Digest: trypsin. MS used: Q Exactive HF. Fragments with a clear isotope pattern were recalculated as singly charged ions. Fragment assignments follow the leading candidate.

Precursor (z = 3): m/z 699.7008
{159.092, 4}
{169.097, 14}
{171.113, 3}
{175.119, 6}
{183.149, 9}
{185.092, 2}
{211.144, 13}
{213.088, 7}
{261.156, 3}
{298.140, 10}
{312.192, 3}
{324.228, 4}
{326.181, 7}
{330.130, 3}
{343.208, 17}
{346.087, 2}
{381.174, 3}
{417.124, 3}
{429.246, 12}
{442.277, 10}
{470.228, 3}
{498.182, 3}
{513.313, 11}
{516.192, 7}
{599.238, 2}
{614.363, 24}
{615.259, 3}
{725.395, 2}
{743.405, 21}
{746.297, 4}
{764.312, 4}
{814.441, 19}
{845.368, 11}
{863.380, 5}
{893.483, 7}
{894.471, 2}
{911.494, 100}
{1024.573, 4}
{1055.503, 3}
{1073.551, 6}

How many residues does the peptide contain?
Residues: 20.

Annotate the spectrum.
| m/z | ion |
|---|---|
| 911.494 | y9 |
| 614.363 | y6 |
| 743.405 | y7 |
| 814.441 | y8 |
| 343.208 | y3 |
| 169.097 | internal PA |
| 211.144 | internal PI |
| 513.313 | y5 |
| 845.368 | b8-18 |
| 442.277 | y4 |
| 298.140 | internal PAE |
| 183.149 | internal PI-28 |
| 516.192 | b5 |
| 326.181 | y3-17 |
| 893.483 | y9-18 |
| 175.119 | y1 |
| 863.380 | b8 |
| 1024.573 | y10 |
| 324.228 | internal PII |
| 1055.503 | b10-18 |
| 498.182 | b5-18 |
| 615.259 | b6 |
| 171.113 | b2 |
| 417.124 | internal ADDD |
| 470.228 | internal PAETA |
| 312.192 | internal TPI |
| 330.130 | internal DDV |
| 346.087 | internal DDD |
| 725.395 | y7-18 |
| 894.471 | y9-17 |

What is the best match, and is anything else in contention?
VADDDVFTPIIPAETAVPAR, high, 99%

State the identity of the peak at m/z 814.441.
m/z 814.441 is labelled y8, which refers to the last 8 residues (AETAVPAR), charge 1+.

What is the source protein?
Ribosome-associated complex subunit SSZ1 (BJF96_g2543, A0AA45AP17), residues 432 to 451.